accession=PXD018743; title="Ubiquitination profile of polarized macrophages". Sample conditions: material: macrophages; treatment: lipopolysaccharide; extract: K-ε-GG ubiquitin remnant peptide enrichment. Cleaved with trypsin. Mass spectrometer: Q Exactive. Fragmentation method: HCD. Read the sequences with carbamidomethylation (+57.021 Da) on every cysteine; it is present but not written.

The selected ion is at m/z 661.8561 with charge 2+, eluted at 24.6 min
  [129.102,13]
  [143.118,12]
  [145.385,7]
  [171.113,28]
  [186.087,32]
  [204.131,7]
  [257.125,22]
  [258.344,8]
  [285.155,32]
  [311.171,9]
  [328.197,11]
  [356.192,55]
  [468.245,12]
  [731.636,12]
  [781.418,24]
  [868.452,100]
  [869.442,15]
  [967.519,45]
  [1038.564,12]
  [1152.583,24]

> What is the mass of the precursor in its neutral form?
It is 1321.698 Da, since (m/z − 1.00728) × 2 gives that value.

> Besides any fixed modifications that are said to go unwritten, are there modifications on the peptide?
Yes. To report: a diglycine remnant of ubiquitin on K8.

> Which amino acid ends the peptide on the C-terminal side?
That is lysine (K).

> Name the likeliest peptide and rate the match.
{"VANAVSAK(gg)GTYK": "99%"}

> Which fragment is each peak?
m/z 468.245: y4
m/z 781.418: y6 +AK(gg)
m/z 868.452: y7 +S
m/z 967.519: y8 +V
m/z 1038.564: y9 +A
m/z 171.113: b2 +VA
m/z 285.155: b3 +N
m/z 356.192: b4 +A
m/z 129.102: y1-H2O
m/z 143.118: a2
m/z 328.197: a4
m/z 186.087: int AN
m/z 257.125: int ANA

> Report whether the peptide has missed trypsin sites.
None were missed.

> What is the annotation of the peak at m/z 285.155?
At m/z 285.155: b3, corresponding to the first 3 residues (VAN), charge 1+.

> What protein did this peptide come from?
Caspase-9 (Casp9, Q8C3Q9), residues 425 to 436.

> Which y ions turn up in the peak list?
y4, y6, y7, y8 and y9.